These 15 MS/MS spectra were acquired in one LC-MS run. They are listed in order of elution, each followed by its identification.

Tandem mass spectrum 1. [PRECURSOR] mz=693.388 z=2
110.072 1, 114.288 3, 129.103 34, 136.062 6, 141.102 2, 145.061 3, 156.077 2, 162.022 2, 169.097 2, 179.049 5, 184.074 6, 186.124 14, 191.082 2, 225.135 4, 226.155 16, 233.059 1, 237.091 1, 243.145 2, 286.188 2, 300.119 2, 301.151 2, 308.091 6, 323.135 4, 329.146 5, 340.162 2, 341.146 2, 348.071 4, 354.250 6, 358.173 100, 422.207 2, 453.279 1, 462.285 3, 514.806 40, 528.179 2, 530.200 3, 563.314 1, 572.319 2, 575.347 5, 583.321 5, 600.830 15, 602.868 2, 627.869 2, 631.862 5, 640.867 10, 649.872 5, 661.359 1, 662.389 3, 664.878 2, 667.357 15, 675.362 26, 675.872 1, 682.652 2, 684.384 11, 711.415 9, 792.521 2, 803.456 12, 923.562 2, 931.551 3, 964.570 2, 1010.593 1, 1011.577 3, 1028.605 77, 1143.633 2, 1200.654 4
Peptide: GKGDPKKPRGKMS, 0.99
Mods: none
Theoretical neutral mass: 1384.7609 Da
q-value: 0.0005
Identified fragments:
358.173  b4
1028.605  y9
514.806  y9²⁺
675.362  y6
226.155  int. PK
600.830  y11²⁺
186.124  b2
803.456  y7
684.384  parent-H2O²⁺
640.867  b12²⁺
711.415  b7
354.250  int. PKK
575.347  b11²⁺
583.321  b6
631.862  b12-H2O²⁺
225.135  b3-H2O
1200.654  y11
931.551  y8
1011.577  y9-NH3
340.162  b4-H2O
301.151  int. KGD
572.319  y10²⁺
422.207  y4
664.878  y12²⁺
169.097  b2-NH3
964.570  b9
341.146  b4-NH3
243.145  b3
1143.633  y10
237.091  y2
563.314  y10-H2O²⁺
1010.593  y9-H2O

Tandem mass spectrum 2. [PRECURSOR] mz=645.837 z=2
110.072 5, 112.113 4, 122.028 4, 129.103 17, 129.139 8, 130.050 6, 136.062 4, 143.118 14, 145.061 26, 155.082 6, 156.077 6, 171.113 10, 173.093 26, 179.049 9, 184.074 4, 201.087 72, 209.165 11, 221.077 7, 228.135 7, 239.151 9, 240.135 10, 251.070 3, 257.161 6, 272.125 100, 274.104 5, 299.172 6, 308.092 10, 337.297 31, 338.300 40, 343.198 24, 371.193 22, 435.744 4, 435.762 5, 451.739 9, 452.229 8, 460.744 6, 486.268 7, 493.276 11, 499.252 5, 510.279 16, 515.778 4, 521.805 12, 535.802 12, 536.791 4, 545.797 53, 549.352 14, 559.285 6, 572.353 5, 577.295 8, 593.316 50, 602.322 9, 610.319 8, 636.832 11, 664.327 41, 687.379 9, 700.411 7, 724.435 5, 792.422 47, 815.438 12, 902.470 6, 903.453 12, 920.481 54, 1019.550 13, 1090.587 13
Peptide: AEAVQKSRTVDS, 0.99
Mods: none
Theoretical neutral mass: 1289.6575 Da
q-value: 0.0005
Identified fragments:
272.125  b3
201.087  b2
920.481  y8
545.797  y10²⁺
593.316  b11²⁺
792.422  y7
664.327  y6
173.093  a2
343.198  a4
371.193  b4
510.279  y9²⁺
143.118  int. AV-CO
1090.587  y10
1019.550  y9
535.802  b10²⁺
903.453  y8-NH3
636.832  parent-H2O²⁺
171.113  int. AV
451.739  y8-H2O²⁺
577.295  y5
610.319  y11²⁺
452.229  y8-NH3²⁺
228.135  int. VQ
486.268  b9²⁺
221.077  y2
902.470  y8-H2O
460.744  y8²⁺
299.172  int. AVQ
257.161  int. QK
559.285  y5-H2O
499.252  b5
435.744  b8²⁺
536.791  y10-H2O²⁺

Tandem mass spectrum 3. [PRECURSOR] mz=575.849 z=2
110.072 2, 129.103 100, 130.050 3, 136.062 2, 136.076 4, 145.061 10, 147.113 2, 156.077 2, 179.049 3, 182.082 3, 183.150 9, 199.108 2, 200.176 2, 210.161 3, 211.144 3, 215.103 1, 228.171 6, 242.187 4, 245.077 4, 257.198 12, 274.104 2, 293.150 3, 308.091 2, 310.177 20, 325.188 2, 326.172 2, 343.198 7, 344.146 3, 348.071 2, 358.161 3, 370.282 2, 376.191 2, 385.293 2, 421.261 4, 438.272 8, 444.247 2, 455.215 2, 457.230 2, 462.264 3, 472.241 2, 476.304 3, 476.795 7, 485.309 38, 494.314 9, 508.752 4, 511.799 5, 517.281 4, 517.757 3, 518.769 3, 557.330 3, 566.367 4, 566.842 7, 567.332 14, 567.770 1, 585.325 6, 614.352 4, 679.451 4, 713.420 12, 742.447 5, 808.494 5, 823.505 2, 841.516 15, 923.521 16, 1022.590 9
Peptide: KVDELKKKY, 0.90
Mods: none
Theoretical neutral mass: 1149.6758 Da
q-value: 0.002
Identified fragments:
485.309  b8²⁺
310.177  y2
923.521  y7
841.516  b7
567.332  parent-NH3²⁺
257.198  int. KK
713.420  b6
1022.590  y8
438.272  y3
476.795  b8-NH3²⁺
566.842  parent-H2O²⁺
343.198  b3
585.325  b5
228.171  b2
511.799  y8²⁺
808.494  y6
136.076  Y immonium
242.187  int. LK
245.077  int. DE
421.261  b7²⁺
566.367  y4
679.451  y5
476.304  b8-H2O²⁺
358.161  int. DEL
344.146  int. VDE
462.264  y7²⁺
182.082  y1
211.144  b2-NH3
557.330  a5
293.150  y2-NH3
210.161  b2-H2O
457.230  int. VDEL
385.293  int. KKK
472.241  b4
326.172  b3-NH3
200.176  a2
823.505  b7-H2O
370.282  int. LKK
455.215  b4-NH3
325.188  b3-H2O
444.247  a4
215.103  int. VD

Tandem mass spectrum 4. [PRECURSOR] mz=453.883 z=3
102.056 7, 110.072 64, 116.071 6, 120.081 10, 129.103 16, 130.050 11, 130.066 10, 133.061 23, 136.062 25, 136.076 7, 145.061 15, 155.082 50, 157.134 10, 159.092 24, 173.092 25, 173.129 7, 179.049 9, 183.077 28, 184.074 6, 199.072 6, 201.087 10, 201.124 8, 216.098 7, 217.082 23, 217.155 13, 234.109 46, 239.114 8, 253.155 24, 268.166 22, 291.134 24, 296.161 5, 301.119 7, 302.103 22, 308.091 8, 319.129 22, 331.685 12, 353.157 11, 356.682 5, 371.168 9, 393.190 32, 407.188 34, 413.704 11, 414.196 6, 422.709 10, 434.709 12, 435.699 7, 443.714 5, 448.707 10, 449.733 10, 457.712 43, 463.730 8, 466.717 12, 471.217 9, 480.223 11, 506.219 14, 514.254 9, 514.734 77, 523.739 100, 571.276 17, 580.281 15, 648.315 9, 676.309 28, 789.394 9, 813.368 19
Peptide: EAISDRTCIHTN, 0.99
Mods: none
Theoretical neutral mass: 1358.6249 Da
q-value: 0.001
Identified fragments:
523.739  y9²⁺
514.734  y9-H2O²⁺
110.072  H immonium
234.109  y2
183.077  b2-H2O
173.092  a2
217.082  y2-NH3
133.061  y1
571.276  y10-H2O²⁺
580.281  y10²⁺
480.223  y8²⁺
413.704  y7-H2O²⁺
353.157  y3-H2O
422.709  y7²⁺
201.087  b2
371.168  y3
471.217  y8-H2O²⁺
239.114  int. HT
201.124  int. IS
216.098  y2-H2O
102.056  a1
173.129  int. IS-CO
414.196  y7-NH3²⁺
296.161  b3-H2O

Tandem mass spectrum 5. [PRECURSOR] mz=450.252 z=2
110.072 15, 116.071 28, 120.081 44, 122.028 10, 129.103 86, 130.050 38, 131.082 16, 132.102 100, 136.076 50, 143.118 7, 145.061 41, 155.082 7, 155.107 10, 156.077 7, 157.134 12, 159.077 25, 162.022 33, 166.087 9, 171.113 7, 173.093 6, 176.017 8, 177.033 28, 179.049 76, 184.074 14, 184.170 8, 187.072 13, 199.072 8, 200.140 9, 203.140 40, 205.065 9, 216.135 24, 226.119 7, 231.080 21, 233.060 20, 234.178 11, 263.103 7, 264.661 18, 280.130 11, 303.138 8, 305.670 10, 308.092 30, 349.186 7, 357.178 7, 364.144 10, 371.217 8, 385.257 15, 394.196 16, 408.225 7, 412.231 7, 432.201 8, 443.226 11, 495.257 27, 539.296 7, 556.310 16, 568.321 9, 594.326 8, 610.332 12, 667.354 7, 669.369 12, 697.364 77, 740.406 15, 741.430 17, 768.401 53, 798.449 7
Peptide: TGPRVGEAL, 0.99
Mods: none
Theoretical neutral mass: 898.4872 Da
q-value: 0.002
Identified fragments:
132.102  y1
697.364  b7
768.401  b8
203.140  y2
159.077  b2
741.430  y7
131.082  a2
740.406  a8
669.369  a7
610.332  int. PRVGEA
568.321  b6
371.217  y7²⁺
349.186  b7²⁺
357.178  int. VGEA
798.449  y8
539.296  int. PRVGE
412.231  b4

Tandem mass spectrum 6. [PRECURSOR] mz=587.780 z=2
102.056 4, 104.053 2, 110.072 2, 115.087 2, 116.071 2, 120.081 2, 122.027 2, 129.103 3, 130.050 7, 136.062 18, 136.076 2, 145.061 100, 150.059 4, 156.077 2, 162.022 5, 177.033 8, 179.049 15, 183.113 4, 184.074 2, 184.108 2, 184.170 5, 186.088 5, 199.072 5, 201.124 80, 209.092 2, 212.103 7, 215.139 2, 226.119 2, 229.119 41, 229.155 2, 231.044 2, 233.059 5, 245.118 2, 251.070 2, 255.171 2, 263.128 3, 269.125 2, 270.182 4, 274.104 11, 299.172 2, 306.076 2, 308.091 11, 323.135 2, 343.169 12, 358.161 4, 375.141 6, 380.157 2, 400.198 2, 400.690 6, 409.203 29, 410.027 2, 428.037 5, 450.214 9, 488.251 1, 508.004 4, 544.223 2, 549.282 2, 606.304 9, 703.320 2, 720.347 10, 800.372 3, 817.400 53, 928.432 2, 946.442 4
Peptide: DLEPNGVRSGM, 0.99
Mods: none
Theoretical neutral mass: 1173.5448 Da
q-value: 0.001
Identified fragments:
145.061  int. SG
201.124  a2
817.400  y8
229.119  b2
409.203  y8²⁺
720.347  y7
606.304  y6
450.214  y4
212.103  int. PN
400.690  y8-NH3²⁺
150.059  y1
358.161  b3
946.442  y9
102.056  E immonium
800.372  y8-NH3
928.432  y9-H2O
400.198  y8-H2O²⁺
549.282  y5
703.320  y7-NH3
269.125  int. PNG
184.108  int. PN-CO
104.053  M immonium

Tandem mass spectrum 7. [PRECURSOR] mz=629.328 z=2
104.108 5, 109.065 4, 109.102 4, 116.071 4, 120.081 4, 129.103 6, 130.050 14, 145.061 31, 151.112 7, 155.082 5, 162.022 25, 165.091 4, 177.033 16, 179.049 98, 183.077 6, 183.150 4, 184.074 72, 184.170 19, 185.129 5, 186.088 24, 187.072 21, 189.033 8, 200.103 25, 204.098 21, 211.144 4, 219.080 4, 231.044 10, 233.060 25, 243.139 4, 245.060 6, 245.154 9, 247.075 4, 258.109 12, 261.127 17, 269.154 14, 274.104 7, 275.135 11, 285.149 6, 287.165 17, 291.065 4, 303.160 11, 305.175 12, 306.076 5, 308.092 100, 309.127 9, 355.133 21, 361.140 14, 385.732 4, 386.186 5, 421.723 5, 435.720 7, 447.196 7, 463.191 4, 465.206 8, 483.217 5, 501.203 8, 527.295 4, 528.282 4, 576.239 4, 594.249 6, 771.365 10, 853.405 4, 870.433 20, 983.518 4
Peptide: NGKNIEDVIAQG, 0.90
Mods: none
Theoretical neutral mass: 1256.6361 Da
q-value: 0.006
Identified fragments:
186.088  y2-H2O
187.072  y2-NH3
204.098  y2
870.433  b8
258.109  y3-NH3
275.135  y3
771.365  b7
435.720  b8²⁺
386.186  b7²⁺
983.518  b9
853.405  b8-NH3
527.295  b5

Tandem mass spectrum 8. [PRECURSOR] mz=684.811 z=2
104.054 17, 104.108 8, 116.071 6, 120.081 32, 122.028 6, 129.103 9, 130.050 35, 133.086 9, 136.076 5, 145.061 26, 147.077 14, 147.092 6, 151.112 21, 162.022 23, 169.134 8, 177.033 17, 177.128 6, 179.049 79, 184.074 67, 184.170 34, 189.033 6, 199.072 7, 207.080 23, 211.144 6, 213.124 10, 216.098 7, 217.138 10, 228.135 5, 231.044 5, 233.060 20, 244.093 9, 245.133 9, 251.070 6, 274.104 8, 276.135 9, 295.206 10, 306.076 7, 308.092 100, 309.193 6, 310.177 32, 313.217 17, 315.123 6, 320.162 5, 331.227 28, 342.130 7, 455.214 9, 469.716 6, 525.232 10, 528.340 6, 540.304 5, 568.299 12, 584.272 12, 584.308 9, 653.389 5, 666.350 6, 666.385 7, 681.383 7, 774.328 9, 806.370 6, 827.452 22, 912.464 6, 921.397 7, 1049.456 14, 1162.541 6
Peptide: NEKDGETFQLMG, 0.90
Mods: none
Theoretical neutral mass: 1367.6027 Da
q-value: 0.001
Identified fragments:
120.081  F immonium
207.080  y2
104.054  M immonium
1049.456  b9
525.232  b9²⁺
774.328  b7
244.093  b2
921.397  b8
216.098  a2
1162.541  b10
320.162  y3

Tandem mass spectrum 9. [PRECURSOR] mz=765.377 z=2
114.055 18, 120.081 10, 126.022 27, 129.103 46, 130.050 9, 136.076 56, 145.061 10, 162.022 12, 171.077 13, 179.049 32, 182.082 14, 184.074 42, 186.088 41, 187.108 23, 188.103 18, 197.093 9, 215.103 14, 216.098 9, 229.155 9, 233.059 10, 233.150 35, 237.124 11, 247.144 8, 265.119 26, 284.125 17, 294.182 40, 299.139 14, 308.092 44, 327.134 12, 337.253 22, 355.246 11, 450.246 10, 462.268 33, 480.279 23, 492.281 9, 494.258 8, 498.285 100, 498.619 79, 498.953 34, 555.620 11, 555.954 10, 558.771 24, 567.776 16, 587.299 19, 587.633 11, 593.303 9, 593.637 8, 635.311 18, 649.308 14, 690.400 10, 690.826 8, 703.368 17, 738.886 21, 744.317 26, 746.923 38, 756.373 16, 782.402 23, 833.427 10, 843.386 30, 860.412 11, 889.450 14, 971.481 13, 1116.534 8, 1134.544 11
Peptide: (+42.01)-AGQSDKDVKYYTL, 0.99
Mods: acetylation on the N-terminus
Theoretical neutral mass: 1528.7409 Da
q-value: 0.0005
Identified fragments:
136.076  Y immonium
233.150  y2
843.386  b8
744.317  b7
558.771  b10-H2O²⁺
114.055  b1
567.776  b10²⁺
756.373  parent-H2O²⁺
649.308  b11²⁺
299.139  b3
971.481  b9
171.077  b2
1134.544  b10
1116.534  b10-H2O
690.826  b12-H2O²⁺

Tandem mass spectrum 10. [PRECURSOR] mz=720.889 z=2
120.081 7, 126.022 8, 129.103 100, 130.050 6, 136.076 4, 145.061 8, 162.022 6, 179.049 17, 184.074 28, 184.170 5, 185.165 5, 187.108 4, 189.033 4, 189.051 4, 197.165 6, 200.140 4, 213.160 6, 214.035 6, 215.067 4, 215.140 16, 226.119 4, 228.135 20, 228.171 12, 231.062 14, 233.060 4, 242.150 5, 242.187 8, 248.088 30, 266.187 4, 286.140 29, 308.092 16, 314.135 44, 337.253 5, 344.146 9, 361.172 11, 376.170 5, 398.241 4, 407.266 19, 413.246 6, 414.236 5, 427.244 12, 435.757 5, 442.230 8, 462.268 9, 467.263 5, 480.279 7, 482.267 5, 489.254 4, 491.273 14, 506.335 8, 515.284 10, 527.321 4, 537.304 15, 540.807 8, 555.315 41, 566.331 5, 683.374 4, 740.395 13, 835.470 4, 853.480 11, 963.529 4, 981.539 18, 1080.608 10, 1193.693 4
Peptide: GDLKTPAGLQVLND, 0.99
Mods: none
Theoretical neutral mass: 1439.7620 Da
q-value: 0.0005
Identified fragments:
248.088  y2
286.140  b3
981.539  b10
231.062  y2-NH3
491.273  b10²⁺
740.395  b8
427.244  b9²⁺
853.480  b9
361.172  y3
1080.608  b11
515.284  b5
344.146  y3-NH3
145.061  a2
540.807  b11²⁺
442.230  y4-H2O
467.263  int. PAGLQ
414.236  b4
242.150  int. AGL
482.267  b10-H2O²⁺
566.331  int. PAGLQV
683.374  b7
963.529  b10-H2O
1193.693  b12
835.470  b9-H2O
398.241  int. KTPA
226.119  int. PAG

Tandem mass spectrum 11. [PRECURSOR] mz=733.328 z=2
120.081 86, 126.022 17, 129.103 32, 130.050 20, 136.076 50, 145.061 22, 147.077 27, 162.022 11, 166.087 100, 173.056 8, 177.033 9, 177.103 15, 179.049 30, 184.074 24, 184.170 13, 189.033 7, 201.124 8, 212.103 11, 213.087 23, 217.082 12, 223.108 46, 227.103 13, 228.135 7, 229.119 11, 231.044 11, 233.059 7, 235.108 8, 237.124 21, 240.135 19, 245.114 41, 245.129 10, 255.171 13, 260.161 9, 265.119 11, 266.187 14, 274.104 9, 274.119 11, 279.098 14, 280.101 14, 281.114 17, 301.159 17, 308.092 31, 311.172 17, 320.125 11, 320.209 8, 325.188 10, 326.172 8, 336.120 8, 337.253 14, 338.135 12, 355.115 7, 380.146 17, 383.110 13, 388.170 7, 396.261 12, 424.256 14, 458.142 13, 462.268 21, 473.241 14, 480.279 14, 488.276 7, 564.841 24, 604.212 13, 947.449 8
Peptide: EKAGEYSVTYDGF, 0.90
Mods: none
Theoretical neutral mass: 1464.6409 Da
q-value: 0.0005
Identified fragments:
166.087  y1
120.081  F immonium
136.076  Y immonium
223.108  y2
240.135  b2-H2O
380.146  int. EYS
311.172  b3-H2O
338.135  y3
320.125  y3-H2O
336.120  int. YDG
947.449  b9-H2O

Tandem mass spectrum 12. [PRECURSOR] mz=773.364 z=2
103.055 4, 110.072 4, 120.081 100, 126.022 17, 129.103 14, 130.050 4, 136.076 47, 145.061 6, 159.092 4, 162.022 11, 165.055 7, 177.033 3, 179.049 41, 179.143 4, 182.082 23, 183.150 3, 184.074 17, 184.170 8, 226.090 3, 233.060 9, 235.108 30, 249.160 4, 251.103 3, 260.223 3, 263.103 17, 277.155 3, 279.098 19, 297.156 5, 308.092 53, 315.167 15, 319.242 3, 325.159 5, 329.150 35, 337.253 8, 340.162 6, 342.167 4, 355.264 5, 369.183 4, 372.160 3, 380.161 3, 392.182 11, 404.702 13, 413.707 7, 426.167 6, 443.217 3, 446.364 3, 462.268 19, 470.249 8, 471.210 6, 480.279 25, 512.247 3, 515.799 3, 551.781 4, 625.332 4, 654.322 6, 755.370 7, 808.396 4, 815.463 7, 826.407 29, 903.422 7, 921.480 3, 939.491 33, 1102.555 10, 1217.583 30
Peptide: KGEPGGQTALYDFY, 0.99
Mods: none
Theoretical neutral mass: 1544.7147 Da
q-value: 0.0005
Identified fragments:
120.081  F immonium
136.076  Y immonium
329.150  y2
939.491  b10
1217.583  b12
235.108  int. DF-CO
826.407  b9
182.082  y1
279.098  int. YD
263.103  int. DF
315.167  b3
404.702  b9-H2O²⁺
392.182  int. LYD
1102.555  b11
470.249  b10²⁺
413.707  b9²⁺
755.370  b8
340.162  int. PGGQ
426.167  y3-H2O
654.322  b7
297.156  b3-H2O
808.396  b9-H2O
369.183  b8-H2O²⁺
249.160  int. LY-CO
551.781  b11²⁺
277.155  int. LY
512.247  int. PGGQTA
921.480  b10-H2O
251.103  int. YD-CO

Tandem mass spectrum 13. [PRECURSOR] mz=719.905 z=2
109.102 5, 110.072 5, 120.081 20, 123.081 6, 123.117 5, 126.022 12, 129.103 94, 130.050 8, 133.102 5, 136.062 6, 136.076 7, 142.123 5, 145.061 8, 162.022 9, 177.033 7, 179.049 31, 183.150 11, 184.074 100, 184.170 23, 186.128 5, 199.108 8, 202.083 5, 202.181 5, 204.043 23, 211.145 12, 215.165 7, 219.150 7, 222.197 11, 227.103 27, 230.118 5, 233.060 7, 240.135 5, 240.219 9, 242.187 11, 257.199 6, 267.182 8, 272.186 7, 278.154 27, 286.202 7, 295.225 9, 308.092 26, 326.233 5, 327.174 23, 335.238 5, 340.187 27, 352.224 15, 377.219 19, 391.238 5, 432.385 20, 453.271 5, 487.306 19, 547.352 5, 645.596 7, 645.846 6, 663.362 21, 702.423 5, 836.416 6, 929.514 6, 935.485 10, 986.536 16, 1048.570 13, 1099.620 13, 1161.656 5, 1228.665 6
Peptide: IPELGPNDVLLKM, 0.99
Mods: none
Theoretical neutral mass: 1437.7901 Da
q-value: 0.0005
Identified fragments:
340.187  b3
278.154  y2
663.362  y12²⁺
986.536  y9
1048.570  b10
1099.620  y10
211.145  b2
183.150  a2
935.485  b9
929.514  y8
1228.665  y11
836.416  b8
391.238  y3
1161.656  b11
453.271  b4

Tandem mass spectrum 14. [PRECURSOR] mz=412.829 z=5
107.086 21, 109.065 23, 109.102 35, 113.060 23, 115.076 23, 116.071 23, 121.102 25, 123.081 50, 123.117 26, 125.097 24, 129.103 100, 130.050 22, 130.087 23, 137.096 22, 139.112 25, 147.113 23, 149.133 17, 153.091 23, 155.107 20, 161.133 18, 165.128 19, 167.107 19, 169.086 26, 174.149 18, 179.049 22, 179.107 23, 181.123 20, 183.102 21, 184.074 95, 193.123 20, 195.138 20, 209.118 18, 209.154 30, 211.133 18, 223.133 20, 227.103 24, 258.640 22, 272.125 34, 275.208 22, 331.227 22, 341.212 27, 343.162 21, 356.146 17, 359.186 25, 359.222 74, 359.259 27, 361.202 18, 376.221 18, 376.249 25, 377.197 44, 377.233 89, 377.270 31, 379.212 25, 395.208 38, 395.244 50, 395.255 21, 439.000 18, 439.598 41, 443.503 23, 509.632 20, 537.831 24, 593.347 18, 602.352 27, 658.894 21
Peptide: STTPEEVLEKLKTEAEKK, 0.90
Mods: none
Theoretical neutral mass: 2059.1049 Da
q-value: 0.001
Identified fragments:
129.103  y1-H2O
439.598  y11³⁺
272.125  b3-H2O
602.352  y10²⁺
537.831  y9²⁺
130.087  y1-NH3
147.113  y1
275.208  y2
658.894  y11²⁺
593.347  y10-H2O²⁺

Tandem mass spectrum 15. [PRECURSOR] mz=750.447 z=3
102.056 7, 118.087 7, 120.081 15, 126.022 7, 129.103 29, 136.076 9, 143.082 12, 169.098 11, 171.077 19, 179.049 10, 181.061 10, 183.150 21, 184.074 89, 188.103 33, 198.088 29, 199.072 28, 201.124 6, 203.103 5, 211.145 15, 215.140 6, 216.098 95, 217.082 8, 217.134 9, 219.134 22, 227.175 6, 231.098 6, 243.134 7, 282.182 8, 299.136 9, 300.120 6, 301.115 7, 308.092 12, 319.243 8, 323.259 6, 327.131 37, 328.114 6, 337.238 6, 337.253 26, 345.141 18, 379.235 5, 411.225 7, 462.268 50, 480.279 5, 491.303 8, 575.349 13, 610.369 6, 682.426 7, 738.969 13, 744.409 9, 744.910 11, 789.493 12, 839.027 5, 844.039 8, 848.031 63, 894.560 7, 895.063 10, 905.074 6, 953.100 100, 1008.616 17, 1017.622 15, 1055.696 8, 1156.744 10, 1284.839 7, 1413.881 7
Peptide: NTEPLPAIEKTGKVRGLILTV, 0.90
Mods: none
Theoretical neutral mass: 2248.3155 Da
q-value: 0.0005
Identified fragments:
953.100  y18²⁺
216.098  b2
848.031  y16²⁺
327.131  b3-H2O
188.103  a2
198.088  b2-H2O
199.072  b2-NH3
219.134  y2
183.150  int. PL-CO
345.141  b3
1008.616  y19-H2O²⁺
1017.622  y19²⁺
211.145  int. PL
169.098  int. PA
1156.744  y11
1055.696  y10
282.182  int. LPA
411.225  int. PAIE
118.087  y1
1413.881  y13
102.056  E immonium
243.134  int. IE
1284.839  y12
328.114  b3-NH3
215.140  int. LT
201.124  y2-H2O
227.175  int. LI
231.098  int. TE
203.103  int. TE-CO
839.027  y16-H2O²⁺
379.235  int. PLPA

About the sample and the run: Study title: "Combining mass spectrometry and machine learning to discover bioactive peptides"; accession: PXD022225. The sample under study is from Mus musculus. Conditions of this sample: material: liver; strain: C57BL/KS; genotype: Lepr db/+; health: lean control; time: age 15 weeks. Sample preparation did not include digestion with a protease. Tandem mass spectra were obtained by HCD.